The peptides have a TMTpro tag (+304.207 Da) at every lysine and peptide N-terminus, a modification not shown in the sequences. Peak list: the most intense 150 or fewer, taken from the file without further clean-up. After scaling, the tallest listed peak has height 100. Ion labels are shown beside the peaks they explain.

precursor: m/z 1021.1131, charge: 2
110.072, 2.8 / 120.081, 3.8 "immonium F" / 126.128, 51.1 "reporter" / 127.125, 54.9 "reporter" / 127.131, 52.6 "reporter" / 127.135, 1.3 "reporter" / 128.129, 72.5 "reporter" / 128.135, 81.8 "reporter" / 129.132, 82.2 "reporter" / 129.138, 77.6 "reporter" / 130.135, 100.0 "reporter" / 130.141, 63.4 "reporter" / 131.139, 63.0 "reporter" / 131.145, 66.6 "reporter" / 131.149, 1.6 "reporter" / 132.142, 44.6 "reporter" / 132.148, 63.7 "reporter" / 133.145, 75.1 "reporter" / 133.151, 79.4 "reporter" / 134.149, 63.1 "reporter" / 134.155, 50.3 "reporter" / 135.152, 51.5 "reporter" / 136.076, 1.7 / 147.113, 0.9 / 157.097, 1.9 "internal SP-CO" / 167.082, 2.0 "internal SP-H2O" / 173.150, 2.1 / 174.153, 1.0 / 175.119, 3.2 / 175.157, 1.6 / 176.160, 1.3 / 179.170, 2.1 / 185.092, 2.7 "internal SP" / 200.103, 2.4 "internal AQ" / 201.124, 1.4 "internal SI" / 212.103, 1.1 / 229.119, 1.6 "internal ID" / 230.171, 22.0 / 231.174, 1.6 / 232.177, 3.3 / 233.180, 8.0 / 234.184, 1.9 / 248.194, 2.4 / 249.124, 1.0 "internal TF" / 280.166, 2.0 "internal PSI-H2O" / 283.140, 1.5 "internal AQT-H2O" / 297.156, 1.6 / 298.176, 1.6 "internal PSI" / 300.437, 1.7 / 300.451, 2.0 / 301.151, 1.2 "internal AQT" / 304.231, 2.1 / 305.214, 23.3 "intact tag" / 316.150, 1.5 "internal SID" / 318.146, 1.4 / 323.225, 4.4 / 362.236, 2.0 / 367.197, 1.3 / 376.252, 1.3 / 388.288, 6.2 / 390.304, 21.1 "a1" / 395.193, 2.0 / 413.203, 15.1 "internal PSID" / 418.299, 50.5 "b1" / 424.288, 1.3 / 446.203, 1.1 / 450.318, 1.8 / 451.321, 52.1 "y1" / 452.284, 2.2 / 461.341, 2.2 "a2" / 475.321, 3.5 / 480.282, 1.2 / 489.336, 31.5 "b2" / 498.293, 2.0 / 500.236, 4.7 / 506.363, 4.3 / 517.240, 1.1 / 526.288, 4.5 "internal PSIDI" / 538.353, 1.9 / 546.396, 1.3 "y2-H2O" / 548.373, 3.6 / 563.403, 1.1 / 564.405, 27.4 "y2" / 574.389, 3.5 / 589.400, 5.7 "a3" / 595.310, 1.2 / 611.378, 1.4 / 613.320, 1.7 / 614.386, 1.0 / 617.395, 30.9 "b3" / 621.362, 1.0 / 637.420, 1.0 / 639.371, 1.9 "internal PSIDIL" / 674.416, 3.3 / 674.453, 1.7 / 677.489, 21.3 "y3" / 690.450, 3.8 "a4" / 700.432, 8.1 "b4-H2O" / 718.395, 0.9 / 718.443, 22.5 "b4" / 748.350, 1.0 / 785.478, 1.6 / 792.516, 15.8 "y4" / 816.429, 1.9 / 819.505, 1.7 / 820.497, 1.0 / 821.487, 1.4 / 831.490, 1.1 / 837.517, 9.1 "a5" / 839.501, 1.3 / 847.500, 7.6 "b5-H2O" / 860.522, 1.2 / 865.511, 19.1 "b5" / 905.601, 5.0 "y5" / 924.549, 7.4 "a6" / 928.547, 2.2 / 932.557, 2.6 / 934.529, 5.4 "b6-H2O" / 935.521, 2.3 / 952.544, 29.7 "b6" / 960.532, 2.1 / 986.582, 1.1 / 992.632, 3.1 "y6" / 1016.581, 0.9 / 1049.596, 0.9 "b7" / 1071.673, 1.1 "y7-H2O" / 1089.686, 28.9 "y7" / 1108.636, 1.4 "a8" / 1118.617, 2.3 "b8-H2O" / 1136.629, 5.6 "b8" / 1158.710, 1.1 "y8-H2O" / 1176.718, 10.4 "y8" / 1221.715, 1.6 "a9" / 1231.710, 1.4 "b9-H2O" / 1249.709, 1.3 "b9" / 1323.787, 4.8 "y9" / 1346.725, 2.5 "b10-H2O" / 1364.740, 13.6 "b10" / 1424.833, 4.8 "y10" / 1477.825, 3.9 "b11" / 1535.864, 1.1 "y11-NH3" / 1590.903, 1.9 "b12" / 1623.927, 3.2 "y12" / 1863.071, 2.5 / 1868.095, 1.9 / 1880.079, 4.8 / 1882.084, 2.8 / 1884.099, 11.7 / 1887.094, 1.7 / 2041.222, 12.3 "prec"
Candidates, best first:
  LAQTFSPSIDILK [0.99]
Modified residues: only the fixed ones
Formula: C82[13C]14H159N17[15N]4O26
Precursor error: +0.0 ppm
Matched intensity: 91%
Protein match: Threonine synthase-like 1 (THNSL1, Q8IYQ7)
Residues: 556-568
Taxon: Homo sapiens
Measured neutral mass: 2040.212 Da

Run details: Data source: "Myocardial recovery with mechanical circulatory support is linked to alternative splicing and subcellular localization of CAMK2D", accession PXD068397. Organism: Homo sapiens. Protease for the digest: trypsin. Data acquired on Q Exactive HF-X. Processing: isotope clusters collapsed and converted to charge 1; other peaks left as measured.